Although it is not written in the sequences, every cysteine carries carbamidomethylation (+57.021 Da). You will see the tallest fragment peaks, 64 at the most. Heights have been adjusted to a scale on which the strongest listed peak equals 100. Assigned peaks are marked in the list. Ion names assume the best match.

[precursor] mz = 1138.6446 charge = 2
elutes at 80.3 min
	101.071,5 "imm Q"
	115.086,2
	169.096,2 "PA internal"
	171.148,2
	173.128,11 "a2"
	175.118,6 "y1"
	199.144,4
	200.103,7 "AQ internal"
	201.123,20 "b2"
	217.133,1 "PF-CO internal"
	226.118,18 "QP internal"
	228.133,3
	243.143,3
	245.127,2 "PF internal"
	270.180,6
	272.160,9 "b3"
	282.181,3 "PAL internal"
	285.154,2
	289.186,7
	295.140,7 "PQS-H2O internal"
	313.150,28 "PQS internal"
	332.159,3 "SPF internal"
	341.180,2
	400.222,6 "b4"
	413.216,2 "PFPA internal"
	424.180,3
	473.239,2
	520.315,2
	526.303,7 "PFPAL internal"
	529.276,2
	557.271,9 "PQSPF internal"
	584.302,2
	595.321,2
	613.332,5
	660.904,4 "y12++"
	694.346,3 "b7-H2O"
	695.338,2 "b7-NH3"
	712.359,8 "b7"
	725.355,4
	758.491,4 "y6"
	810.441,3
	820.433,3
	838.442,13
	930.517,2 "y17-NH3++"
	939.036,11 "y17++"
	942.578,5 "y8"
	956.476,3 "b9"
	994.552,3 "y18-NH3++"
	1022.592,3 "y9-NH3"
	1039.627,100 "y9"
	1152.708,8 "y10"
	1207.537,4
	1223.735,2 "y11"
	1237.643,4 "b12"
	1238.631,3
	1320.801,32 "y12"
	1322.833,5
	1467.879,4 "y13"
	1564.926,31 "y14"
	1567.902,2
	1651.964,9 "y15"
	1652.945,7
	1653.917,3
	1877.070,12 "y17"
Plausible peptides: {"SLAQPQSPFPALPPSPLFLIR": "near certain"}
Modified residues: none | Elemental formula: C109H170N26O27 | Share of listed intensity explained: 80% | Bonds covered: 13 of 20

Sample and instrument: In terms of species, the sample is from Homo sapiens. Recorded for this sample: material: ejaculated spermatozoa. Digestion was done with trypsin. For these spectra the fragmentation method was HCD.